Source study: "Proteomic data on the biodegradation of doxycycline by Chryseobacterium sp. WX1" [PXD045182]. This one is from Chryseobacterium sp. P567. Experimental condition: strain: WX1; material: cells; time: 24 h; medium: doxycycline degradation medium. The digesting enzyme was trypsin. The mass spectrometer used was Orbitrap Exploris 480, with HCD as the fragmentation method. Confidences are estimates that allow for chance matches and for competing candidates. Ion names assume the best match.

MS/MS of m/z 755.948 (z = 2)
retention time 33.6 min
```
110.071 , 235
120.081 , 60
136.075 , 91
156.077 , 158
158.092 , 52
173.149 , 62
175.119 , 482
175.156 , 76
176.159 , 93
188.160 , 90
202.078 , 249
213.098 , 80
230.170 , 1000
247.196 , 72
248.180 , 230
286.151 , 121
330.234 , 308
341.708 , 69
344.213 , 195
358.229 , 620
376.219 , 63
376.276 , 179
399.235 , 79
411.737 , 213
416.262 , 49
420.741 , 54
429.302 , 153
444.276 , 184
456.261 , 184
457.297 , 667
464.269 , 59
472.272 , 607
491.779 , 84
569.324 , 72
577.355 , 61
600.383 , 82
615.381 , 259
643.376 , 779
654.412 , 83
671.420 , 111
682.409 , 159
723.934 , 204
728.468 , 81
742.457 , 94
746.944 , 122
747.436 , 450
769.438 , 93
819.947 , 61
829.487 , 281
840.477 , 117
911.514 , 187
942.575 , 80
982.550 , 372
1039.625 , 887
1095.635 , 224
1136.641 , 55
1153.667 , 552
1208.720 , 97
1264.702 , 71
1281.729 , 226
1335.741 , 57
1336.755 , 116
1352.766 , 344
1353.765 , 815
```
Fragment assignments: 175.119 -> y1 +R; 416.262 -> y3 +LQ; 600.383 -> y5 +AL; 671.420 -> y6 +A; 742.457 -> y7 +A; 829.487 -> y8 +S; 942.575 -> y9 +I; 1039.625 -> y10 +P; 1153.667 -> y11 +N; 358.229 -> b1 +[TMT6plex]-Q; 472.272 -> b2 +N; 569.324 -> b3 +P; 682.409 -> b4 +I; 769.438 -> b5 +S; 840.477 -> b6 +A; 911.514 -> b7 +A; 982.550 -> b8 +A; 1095.635 -> b9 +L; 1208.720 -> b10 +L; 158.092 -> y1-NH3; 286.151 -> y2-NH3; 399.235 -> y3-NH3; 1136.641 -> y11-NH3; 330.234 -> a1; 444.276 -> a2; 654.412 -> a4; 746.944 -> parent-H2O²⁺; 747.436 -> parent-NH3²⁺; 230.170 -> cleaved tag
Best hit: [TMT6plex]-QNPISAAALLQR
Posterior probability: 99%
Other candidates: n/a
Modifications: a TMT 6/10/11-plex tag on the N-terminus | Molecular formula: C63[13C]4H116N19[15N]O19 | Calculated monoisotopic mass: 1509.8830 Da | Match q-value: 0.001 | Neutral mass: 1509.881 Da | Residues whose order the peaks leave open: none